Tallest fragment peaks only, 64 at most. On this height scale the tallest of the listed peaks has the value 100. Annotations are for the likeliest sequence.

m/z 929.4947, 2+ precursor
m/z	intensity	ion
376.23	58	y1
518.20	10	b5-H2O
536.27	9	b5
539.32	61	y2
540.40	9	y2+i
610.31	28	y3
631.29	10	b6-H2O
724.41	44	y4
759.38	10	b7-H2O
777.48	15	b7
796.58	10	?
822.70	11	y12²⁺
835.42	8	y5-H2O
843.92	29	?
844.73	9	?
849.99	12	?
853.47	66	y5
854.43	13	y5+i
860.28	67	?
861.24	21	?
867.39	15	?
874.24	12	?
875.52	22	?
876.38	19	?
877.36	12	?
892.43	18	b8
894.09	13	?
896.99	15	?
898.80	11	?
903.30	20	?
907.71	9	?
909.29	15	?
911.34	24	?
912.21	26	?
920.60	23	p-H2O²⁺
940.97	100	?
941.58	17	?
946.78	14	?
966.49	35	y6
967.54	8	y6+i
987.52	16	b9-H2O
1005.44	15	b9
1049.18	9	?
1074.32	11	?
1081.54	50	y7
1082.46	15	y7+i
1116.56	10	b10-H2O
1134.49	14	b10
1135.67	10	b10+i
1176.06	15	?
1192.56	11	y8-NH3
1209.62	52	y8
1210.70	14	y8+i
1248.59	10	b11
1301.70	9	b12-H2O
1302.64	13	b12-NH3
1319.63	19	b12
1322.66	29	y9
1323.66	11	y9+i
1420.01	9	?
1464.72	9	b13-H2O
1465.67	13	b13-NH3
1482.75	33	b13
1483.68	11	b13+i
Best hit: ITSAYLQDIENAYK(tmt)
Estimated confidence: almost certain
Lower-ranked matches: nothing close
Molecular formula: C81[13C]4H133N18[15N]O27 | Theoretical neutral mass: 1856.9723 Da | Explained intensity: 60% | Bond coverage: 10 of 13 | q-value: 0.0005 | Protein: NADH dehydrogenase [ubiquinone] 1 alpha subcomplex subunit 10, mitochondrial (NDUFA10, O95299) | Position in protein: 229-242 | Neutral mass: 1856.975 Da

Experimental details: This sample is of Homo sapiens origin. Conditions of this sample: strain: SH-SY5Y; material: cell lysate; extract: streptavidin enrichment of probe-labelled proteins. Digestion of the proteins employed trypsin. Spectra were acquired by CID fragmentation; the instrument was Orbitrap Fusion Lumos. Fragment tolerance: 0.5 m/z.